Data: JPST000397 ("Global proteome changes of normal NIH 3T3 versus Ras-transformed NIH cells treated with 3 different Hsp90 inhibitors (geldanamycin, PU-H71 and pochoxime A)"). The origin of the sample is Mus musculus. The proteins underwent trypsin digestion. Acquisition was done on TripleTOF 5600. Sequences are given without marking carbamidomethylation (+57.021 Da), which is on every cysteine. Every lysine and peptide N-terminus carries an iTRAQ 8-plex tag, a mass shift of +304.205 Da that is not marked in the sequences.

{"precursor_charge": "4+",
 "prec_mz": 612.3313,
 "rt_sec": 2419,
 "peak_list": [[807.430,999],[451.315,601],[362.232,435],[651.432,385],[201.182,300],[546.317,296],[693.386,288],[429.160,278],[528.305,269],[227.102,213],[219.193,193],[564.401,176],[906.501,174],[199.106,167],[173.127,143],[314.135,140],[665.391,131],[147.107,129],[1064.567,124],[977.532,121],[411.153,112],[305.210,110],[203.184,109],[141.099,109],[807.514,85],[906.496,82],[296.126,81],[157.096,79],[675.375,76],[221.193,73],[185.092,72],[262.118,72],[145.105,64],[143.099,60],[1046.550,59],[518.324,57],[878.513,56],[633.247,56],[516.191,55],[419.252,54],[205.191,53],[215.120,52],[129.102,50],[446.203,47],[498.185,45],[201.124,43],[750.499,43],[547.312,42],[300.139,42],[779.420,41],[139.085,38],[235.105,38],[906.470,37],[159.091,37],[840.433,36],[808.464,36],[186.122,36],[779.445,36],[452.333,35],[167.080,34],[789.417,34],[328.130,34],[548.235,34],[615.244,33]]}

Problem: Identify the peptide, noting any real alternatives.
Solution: GPSFNVASPESDFGVSLK (0.99)

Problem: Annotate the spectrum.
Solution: {"internal-GV-CO": 129.10, "internal-GV": 157.10, "internal-PS-H2O": 167.08, "internal-SL-CO": 173.13, "internal-PS": 185.09, "internal-PE-CO": 199.11, "internal-SL": 201.12, "internal-PE": 227.10, "internal-SF": 235.11, "internal-FN": 262.12, "internal-SPE-H2O": 296.13, "intact tag": 305.21, "internal-SPE": 314.14, "b(1)+": 362.23, "internal-PESD": 429.16, "internal-PSFN": 446.20, "y(1)+": 451.32, "a(3)+": 518.32, "b(3)-H2O+": 528.31, "b(3)+": 546.32, "y(2)+": 564.40, "internal-PESDFG": 633.25, "y(3)+": 651.43, "a(4)+": 665.39, "b(4)-H2O+": 675.38, "b(4)+": 693.39, "y(4)+": 750.50, "b(5)-H2O+": 789.42, "b(5)+": 807.43, "y(5)+": 807.51, "b(6)+": 906.50, "b(7)+": 977.53, "b(8)-H2O+": 1046.55, "b(8)+": 1064.57}

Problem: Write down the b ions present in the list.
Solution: b1, b3, b4, b5, b6, b7 and b8.

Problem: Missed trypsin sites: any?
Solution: No missed cleavages.